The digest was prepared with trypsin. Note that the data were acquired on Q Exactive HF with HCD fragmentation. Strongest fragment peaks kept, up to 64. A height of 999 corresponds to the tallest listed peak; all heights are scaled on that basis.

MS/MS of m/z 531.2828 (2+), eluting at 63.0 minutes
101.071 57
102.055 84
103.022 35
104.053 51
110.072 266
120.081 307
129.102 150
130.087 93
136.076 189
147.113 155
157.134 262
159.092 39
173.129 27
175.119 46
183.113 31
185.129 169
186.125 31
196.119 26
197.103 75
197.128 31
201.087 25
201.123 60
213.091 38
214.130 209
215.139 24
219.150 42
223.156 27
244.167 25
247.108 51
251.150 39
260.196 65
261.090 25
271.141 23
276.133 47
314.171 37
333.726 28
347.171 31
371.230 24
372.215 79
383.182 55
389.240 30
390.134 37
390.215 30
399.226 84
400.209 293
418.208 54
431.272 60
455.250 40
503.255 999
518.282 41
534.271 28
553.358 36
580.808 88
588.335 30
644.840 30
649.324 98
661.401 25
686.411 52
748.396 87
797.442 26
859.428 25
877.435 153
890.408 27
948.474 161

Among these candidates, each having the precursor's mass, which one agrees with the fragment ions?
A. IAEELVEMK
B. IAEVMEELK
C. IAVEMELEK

B: IAEVMEELK. Matched b and y ion counts: 6 for A, 10 for B and 7 for C.

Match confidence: very strong
Fragment ions: 102.055 E immonium | 104.053 M immonium | 129.102 y_1-H2O | 130.087 y_1-NH3 | 147.113 y_1 | 157.134 a_2 | 185.129 b_2 | 260.196 y_2 | 314.171 b_3 | 371.230 y_3-H2O | 372.215 y_3-NH3 | 389.240 y_3 | 390.134 internal-MEE | 518.282 y_4 | 649.324 y_5 | 748.396 y_6 | 859.428 y_7-H2O | 877.435 y_7 | 948.474 y_8